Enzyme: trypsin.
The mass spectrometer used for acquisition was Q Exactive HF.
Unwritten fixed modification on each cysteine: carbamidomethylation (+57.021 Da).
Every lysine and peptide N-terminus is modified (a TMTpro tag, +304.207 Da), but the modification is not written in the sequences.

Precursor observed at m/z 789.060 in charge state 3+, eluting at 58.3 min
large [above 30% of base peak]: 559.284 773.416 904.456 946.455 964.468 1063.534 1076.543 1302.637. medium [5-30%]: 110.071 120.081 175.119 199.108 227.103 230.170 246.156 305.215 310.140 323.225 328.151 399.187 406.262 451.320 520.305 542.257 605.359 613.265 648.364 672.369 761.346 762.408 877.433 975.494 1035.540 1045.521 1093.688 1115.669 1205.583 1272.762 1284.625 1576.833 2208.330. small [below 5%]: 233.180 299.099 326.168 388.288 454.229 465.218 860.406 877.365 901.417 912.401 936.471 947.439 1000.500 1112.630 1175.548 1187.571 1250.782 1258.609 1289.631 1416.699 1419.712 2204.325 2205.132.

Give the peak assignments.
- 175.119: y1
- 246.156: y2
- 559.284: y5
- 672.369: y6
- 773.416: y7
- 904.456: y8
- 975.494: y9
- 1076.543: y10
- 1205.583: y11
- 1302.637: y12
- 406.262: b1
- 520.305: b2
- 648.364: b3
- 762.408: b4
- 877.433: b5
- 964.468: b6
- 1063.534: b7
- 1289.631: b9
- 542.257: y5-NH3
- 1187.571: y11-H2O
- 1284.625: y12-H2O
- 860.406: b5-NH3
- 946.455: b6-H2O
- 947.439: b6-NH3
- 1045.521: b7-H2O
- 936.471: a6
- 1035.540: a7
- 199.108: internal-PE-CO
- 227.103: internal-PE
- 310.140: internal-PET-H2O
- 328.151: internal-PET
- 399.187: internal-DSVP
- 305.215: whole tag

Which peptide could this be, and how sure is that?
TNQNDSVPETAMTLPSEAR (99%)

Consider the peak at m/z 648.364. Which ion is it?
m/z 648.364 is identified as b3, representing the first 3 residues (TNQ), charge 1+.

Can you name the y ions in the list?
y1, y2, y5, y6, y7, y8, y9, y10, y11 and y12.

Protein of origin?
Leucine rich repeat containing 40 (Lrrc40, A0A8I6GL58), residues 374 to 392.